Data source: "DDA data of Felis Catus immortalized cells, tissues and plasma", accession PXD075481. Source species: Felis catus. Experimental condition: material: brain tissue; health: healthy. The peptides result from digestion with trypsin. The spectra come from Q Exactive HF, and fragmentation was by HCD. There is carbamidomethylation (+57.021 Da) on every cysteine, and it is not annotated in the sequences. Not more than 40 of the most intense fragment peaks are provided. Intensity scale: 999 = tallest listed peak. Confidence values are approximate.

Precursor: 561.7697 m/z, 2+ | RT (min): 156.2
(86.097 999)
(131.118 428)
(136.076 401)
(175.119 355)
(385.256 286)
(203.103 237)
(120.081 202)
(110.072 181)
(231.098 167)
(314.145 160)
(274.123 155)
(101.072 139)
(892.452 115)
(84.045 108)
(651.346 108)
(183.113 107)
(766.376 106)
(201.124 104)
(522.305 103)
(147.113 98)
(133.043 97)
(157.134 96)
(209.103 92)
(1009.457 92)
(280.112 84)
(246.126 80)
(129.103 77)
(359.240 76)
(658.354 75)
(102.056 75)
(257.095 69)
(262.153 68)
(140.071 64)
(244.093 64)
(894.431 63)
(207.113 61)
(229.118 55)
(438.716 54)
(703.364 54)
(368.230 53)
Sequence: LDQDEYALR (firm, 99%)
Molecular formula: C48H75N13O18; Species: Felis catus; Neutral mass: 1121.525 Da
Explained peaks:
| m/z | ion |
|---|---|
| 175.119 | y1 |
| 359.240 | y3 |
| 522.305 | y4 |
| 651.346 | y5 |
| 766.376 | y6 |
| 894.431 | y7 |
| 1009.457 | y8 |
| 229.118 | b2 |
| 438.716 | y7-H2O++ |
| 201.124 | a2 |
| 244.093 | internal DQ |
| 84.045 | Imm-E-H2O |
| 86.097 | Imm-L/I |
| 101.072 | Imm-Q |
| 102.056 | Imm-E |
| 136.076 | Imm-Y |